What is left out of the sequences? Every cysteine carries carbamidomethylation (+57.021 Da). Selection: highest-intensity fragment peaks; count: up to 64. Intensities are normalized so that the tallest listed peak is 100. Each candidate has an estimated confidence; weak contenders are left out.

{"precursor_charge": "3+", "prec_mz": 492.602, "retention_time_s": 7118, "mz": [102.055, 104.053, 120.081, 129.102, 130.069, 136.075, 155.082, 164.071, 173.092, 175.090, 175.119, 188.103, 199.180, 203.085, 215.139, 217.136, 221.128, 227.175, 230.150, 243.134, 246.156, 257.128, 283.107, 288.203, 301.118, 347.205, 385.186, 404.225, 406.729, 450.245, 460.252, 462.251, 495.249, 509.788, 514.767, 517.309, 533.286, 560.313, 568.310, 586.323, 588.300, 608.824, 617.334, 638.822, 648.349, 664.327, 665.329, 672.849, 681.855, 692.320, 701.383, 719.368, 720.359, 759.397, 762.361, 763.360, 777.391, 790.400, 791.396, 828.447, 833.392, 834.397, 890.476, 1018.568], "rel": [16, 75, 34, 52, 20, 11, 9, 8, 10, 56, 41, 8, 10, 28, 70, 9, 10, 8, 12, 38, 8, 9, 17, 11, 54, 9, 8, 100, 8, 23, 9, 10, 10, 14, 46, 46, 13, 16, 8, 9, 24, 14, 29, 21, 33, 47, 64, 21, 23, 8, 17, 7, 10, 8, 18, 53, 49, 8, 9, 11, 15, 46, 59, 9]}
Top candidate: LENTKLEMLGTAR
Certainty: 99%
PTMs: none
Chemical formula: C62H110N18O21S
Calculated monoisotopic mass: 1474.7814 Da
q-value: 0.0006
Observed mass: 1474.784 Da
Order not shown by the fragments: none
Peak identities: 102.055 imm. E | 104.053 imm. M | 155.082 internal TA-H2O | 173.092 internal TA | 175.119 y1 | 215.139 a2 | 230.150 internal TK | 243.134 b2 | 246.156 y2 | 347.205 y3 | 404.225 y4 | 509.788 y9++ | 517.309 y5 | 560.313 y10++ | 568.310 b5-H2O | 586.323 b5 | 608.824 y11-NH3++ | 617.334 y11++ | 648.349 y6 | 672.849 y12-H2O++ | 681.855 y12++ | 777.391 y7 | 828.447 b7 | 890.476 y8 | 1018.568 y9

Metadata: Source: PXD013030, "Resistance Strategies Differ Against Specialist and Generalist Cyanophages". Conditions of this sample: organism: Synechococcus; treatment: cyanophage infection. The protein sample was treated with trypsin for digestion. Tandem mass spectra were obtained on Q Exactive by means of HCD fragmentation.